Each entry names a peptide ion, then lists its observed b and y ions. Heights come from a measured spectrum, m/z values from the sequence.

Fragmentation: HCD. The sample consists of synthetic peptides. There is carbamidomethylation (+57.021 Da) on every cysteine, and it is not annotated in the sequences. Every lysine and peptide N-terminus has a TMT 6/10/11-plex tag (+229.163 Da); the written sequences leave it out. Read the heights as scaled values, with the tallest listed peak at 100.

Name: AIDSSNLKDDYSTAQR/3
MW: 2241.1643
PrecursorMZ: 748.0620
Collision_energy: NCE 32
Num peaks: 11
175.119 40 y1
301.207 40 b1
529.318 80 b3
644.387 20 b8^2
701.901 40 b9^2
725.358 80 y6
759.414 100 b10^2
840.385 40 y7
857.434 60 y13^2
971.489 40 y15^2
1034.534 40 b15^2

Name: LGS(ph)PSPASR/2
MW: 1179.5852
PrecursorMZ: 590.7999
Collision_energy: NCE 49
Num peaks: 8
175.119 100 y1
262.151 11 y2
333.188 5 y3
343.254 41 b1
400.276 38 b2
430.241 39 y4
517.273 6 y5
614.326 42 y6

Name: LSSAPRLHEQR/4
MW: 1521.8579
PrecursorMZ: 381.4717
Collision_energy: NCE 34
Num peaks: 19
175.119 33 y1
285.143 11 y4^2
303.178 57 y2
312.510 6 y7^3
341.685 5 y5^2
364.556 3 b8^3
419.736 3 y6^2
421.258 26 b6^2
430.286 7 b2
432.220 36 y3
468.262 100 y7^2
477.800 6 b7^2
503.781 15 y8^2
517.318 16 b3
546.330 15 b8^2
547.297 23 y9^2
569.279 13 y4
588.355 4 b4
682.363 11 y5

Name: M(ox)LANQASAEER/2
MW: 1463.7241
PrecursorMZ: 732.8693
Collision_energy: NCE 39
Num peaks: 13
175.119 91 y1
304.162 100 y2
377.206 22 b1
490.290 9 b2
504.241 9 y4
561.327 7 b3
591.273 12 y5
662.310 23 y6
675.370 9 b4
790.369 13 y7
904.412 20 y8
975.449 38 y9
1088.533 37 y10

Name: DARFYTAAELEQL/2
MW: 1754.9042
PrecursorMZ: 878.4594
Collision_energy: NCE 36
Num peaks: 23
132.102 5 y1
260.160 7 y2
345.197 14 b1
389.203 1 y3
416.234 1 b2
492.261 6 b6^2
527.780 12 b7^2
563.298 21 b8^2
572.335 3 b3
627.819 100 b9^2
684.361 31 b10^2
702.367 5 y6
748.883 41 b11^2
812.912 13 b12^2
983.515 2 b6
1037.515 3 y9
1054.552 3 b7
1125.589 6 b8
1254.632 24 b9
1340.684 2 y11
1367.716 4 b10
1411.722 4 y12
1496.758 5 b11